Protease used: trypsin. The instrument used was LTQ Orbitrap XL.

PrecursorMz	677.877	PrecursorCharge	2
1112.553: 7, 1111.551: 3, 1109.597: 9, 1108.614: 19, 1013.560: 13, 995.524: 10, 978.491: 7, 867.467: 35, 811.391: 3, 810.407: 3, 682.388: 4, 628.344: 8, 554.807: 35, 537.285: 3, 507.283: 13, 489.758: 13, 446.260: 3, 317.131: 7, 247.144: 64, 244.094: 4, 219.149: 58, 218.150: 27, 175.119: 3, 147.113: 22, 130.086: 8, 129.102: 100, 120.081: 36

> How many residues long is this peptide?
Length: 12 residues.

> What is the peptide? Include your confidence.
VFLQGQHVEVAK [almost certain]

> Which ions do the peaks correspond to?
147.113 → y1
218.150 → y2
446.260 → y4
682.388 → y6
867.467 → y8
995.524 → y9
1108.614 → y10
554.807 → y10^2+
628.344 → y11^2+
247.144 → b2
129.102 → y1-H2O
130.086 → y1-NH3
978.491 → y9-NH3
489.758 → y9-NH3^2+
219.149 → a2
120.081 → Imm-F

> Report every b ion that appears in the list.
b2.

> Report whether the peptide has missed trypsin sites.
No, none.